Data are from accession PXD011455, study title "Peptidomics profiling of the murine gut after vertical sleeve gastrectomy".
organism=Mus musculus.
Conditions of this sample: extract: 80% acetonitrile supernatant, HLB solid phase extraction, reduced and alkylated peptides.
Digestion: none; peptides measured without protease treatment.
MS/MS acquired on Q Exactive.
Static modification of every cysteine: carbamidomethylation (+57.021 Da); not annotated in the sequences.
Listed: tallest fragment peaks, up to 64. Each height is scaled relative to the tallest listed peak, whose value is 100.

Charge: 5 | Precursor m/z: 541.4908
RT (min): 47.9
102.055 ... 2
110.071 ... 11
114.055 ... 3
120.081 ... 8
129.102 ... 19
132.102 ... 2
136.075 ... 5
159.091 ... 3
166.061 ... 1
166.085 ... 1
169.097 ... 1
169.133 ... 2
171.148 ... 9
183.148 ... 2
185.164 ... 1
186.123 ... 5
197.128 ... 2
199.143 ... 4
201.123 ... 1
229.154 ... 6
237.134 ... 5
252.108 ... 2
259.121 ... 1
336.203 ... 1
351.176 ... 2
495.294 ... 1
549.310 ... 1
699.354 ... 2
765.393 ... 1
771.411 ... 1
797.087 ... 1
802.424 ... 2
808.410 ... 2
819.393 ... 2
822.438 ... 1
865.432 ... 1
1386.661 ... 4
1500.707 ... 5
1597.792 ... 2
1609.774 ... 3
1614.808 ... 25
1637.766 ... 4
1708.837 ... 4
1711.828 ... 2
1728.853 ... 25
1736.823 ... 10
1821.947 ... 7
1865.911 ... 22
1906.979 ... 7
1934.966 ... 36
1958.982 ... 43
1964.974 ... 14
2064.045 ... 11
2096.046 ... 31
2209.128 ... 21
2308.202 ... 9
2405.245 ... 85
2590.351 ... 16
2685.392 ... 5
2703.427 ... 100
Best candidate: [Acetyl]-AGKPVLHHFNARGRMECIRWLL
Confidence: 0.90
PTMs: acetylation on the N-terminus
Elemental formula: C121H191N39O28S2
Monoisotopic mass: 2702.4162 Da
Explained intensity: 58%
Backbone bonds with an ion: 8 of 21
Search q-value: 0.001
Precursor neutral mass: 2702.418 Da
Order not fixed by the main ion series: G2-K3, F9-L21
Peak assignments: 132.102 [y1]; 1821.947 [y14]; 1958.982 [y15]; 2096.046 [y16]; 699.354 [y16^3]; 2209.128 [y17]; 2308.202 [y18]; 2405.245 [y19]; 802.424 [y19^3]; 2590.351 [y21]; 114.055 [b1]; 495.294 [b5]; 2703.427 [p]; 169.133 [internal PV-28]; 186.123 [internal GK]; 197.128 [internal PV]; 102.055 [E immonium]; 110.071 [H immonium]; 120.081 [F immonium]; 159.091 [W immonium]